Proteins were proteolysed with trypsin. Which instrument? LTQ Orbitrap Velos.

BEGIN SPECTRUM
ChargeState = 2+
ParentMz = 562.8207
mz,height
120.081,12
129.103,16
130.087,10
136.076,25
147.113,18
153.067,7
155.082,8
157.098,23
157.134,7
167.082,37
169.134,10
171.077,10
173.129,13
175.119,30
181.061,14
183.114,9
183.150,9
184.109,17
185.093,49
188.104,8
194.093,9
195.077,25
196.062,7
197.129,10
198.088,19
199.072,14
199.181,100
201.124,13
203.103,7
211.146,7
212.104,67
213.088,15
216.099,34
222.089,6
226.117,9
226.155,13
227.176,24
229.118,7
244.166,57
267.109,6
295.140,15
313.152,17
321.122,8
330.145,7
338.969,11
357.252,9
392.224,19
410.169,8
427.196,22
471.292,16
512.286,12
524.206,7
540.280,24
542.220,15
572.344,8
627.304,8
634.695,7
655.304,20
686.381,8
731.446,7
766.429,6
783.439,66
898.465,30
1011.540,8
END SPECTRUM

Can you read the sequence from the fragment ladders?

The precursor ion at m/z 562.8207 carries charge 2+, so its neutral mass is 1123.627 Da.

Here is the y series, read from the C-terminus and starting from water plus a proton (19.018):
y1 147.113: +128.095 = K
y2 244.166: +97.053 = P
y3 357.252: +113.086 = L/I
y4 471.292: +114.040 = N
y5 572.344: +101.052 = T
y6 686.381: +114.037 = N
y7 783.439: +97.058 = P
y8 898.465: +115.026 = D
y9 1011.540: +113.075 = L/I
What remains between the final y ion and the whole peptide (MH+)? 113.09 = L/I

The match is the peptide ILDPNTNLPK. Its calculated mass is 1123.624 Da. The ladders do not distinguish L from I.

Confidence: high, 99%
Fragment annotation: a2 (199.181), y7 (783.439), y2 (244.166), y8 (898.465), internal PNTNL (540.280), b2 (227.176), internal PNTN (427.196), y7++ (392.224), y1 (147.113), internal PNT (313.152), y4 (471.292), y1-H2O (129.103), internal PNT-H2O (295.140), y2-H2O (226.155), y1-NH3 (130.087), y3 (357.252), y9 (1011.540), y6 (686.381), y5 (572.344)